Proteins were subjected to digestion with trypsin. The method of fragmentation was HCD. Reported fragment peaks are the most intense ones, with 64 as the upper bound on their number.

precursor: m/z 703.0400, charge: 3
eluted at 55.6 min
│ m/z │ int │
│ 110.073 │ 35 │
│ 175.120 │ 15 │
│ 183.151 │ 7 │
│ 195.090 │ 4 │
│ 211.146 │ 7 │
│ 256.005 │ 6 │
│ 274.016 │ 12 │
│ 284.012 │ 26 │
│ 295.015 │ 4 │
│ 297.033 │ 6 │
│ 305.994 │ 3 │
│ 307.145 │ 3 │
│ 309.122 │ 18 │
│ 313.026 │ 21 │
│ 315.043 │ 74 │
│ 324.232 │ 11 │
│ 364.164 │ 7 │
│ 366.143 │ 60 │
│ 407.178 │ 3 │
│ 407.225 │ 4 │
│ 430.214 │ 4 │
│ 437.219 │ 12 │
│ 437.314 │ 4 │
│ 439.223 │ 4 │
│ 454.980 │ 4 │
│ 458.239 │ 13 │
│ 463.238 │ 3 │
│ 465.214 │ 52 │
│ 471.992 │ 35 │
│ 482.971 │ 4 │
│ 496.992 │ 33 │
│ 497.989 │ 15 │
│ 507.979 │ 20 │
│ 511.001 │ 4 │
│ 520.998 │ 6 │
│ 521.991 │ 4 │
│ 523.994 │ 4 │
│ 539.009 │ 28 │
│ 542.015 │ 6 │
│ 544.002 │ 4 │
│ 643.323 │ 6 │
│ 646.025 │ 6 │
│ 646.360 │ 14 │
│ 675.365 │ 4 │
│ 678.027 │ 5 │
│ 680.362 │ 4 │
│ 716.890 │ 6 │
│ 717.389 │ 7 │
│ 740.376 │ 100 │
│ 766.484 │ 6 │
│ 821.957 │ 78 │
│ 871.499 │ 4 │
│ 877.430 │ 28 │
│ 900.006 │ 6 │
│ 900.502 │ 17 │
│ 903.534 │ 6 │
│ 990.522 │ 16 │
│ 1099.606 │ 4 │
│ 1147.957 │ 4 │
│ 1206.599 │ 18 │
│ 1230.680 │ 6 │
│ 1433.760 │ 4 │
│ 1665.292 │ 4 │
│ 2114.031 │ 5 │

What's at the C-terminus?
R, that is, arginine.

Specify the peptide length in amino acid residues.
19 residues in total.

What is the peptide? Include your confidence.
[+42.0106]-EHGVPILISEIHPGQPADR
Confidence: 99%
Could also be: none in contention

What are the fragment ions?
imm. H (110.073) | y1 (175.120) | internal PI-28 (183.151) | internal HG (195.090) | internal PI (211.146) | b2 (309.122) | internal PIL (324.232) | b3 (366.143) | y8-18^2 (430.214) | a4 (437.219) | internal PILI (437.314) | y8^2 (439.223) | y4 (458.239) | b4 (465.214) | y6 (643.323) | y18^3 (646.025) | b12-18^2 (675.365) | y13^2 (716.890) | y13^2 isotope (717.389) | y7 (740.376) | y15^2 (821.957) | y16^2 (871.499) | y8 (877.430) | y17^2 (900.006) | y9 (990.522) | y11 (1206.599) | b11 (1230.680)